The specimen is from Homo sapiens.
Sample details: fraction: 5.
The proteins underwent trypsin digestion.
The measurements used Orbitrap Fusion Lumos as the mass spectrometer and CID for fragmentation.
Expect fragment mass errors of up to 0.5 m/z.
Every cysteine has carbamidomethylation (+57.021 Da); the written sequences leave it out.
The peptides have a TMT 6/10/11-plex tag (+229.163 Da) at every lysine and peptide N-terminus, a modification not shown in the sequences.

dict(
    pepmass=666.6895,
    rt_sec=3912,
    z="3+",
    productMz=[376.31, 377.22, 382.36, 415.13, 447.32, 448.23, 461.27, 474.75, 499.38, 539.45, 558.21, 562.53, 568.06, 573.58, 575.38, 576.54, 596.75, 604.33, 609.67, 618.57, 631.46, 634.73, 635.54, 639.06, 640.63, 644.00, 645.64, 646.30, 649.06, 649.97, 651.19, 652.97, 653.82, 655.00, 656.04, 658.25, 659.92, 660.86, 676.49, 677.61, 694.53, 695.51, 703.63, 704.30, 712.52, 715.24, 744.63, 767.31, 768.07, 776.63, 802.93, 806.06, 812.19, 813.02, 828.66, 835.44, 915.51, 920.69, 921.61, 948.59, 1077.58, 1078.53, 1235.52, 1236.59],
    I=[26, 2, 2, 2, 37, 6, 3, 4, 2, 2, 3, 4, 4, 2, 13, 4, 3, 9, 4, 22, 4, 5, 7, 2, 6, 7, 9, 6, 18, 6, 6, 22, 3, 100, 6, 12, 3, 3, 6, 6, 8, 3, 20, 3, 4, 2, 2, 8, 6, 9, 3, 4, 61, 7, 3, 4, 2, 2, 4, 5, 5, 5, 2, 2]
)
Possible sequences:
  SASSSWLEGTSTQAK | 99%
Modifications: only the fixed ones; Formula: C80[13C]8H142N20[15N]2O30; Calculated monoisotopic mass: 1997.0471 Da; Precursor error: -0.2 ppm; Bonds covered: 9 of 14; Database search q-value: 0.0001; Protein: Protein phosphatase 1 regulatory subunit 12C (PPP1R12C, Q9BZL4); Residues: 450-464; Measured neutral mass: 1997.047 Da; Residues the ladder does not order: S1-A2, S3-W6, G9-T10
Peak identities: 376.31 is y1; 377.22 is y1 isotope; 447.32 is y2; 448.23 is y2 isotope; 461.27 is y7(2+); 474.75 is b7(2+); 575.38 is y3; 576.54 is y3 isotope; 618.57 is b10(2+); 652.97 is b11-18(2+); 676.49 is y4; 703.63 is b12-18(2+); 776.63 is b13(2+); 806.06 is y13(2+); 812.19 is b14(2+); 835.44 is b6; 921.61 is y7; 948.59 is b7; 1077.58 is b8; 1235.52 is b10; 1236.59 is b10 isotope